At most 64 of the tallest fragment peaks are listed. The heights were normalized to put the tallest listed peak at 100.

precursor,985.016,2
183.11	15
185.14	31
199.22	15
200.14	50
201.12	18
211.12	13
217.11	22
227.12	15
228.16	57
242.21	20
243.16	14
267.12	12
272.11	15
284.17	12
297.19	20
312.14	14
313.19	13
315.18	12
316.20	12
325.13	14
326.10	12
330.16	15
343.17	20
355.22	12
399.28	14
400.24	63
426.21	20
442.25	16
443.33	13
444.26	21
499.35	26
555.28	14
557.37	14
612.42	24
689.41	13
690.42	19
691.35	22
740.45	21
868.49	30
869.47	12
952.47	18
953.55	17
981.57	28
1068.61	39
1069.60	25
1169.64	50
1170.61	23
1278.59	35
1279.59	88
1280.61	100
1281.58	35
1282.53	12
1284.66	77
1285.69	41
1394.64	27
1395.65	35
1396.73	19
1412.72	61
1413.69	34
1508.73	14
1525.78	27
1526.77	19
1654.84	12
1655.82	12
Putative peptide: NLSELQDTSLQQLVSQR[+10.0083]
Probability: 0.99
Could also be: none found
PTMs: a heavy SILAC label on R17
Molecular formula: C75[13C]6H139N21[15N]4O31
Theoretical neutral mass: 1968.0152 Da
Bonds covered: 15 of 16
Interpreted peaks:
185.14  y1
200.14  a2
211.12  b2-NH3
228.16  b2
297.19  b3-H2O
313.19  y2
315.18  b3
400.24  y3
426.21  b4-H2O
444.26  b4
499.35  y4
557.37  b5
612.42  y5
740.45  y6
868.49  y7
869.47  y7 M+1
981.57  y8
1068.61  y9
1069.60  y9 M+1
1169.64  y10
1170.61  y10 M+1
1284.66  y11
1285.69  y11 M+1
1394.64  y12-H2O
1412.72  y12
1413.69  y12 M+1
1508.73  y13-NH3
1525.78  y13
1526.77  y13 M+1
1654.84  y14
1655.82  y14 M+1

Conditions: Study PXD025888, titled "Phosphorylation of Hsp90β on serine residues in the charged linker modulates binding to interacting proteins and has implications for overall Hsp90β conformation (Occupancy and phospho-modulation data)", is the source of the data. Derived from Homo sapiens. Mass spectrometer used: Orbitrap Fusion. Fragment m/z values are accurate only to about 0.5.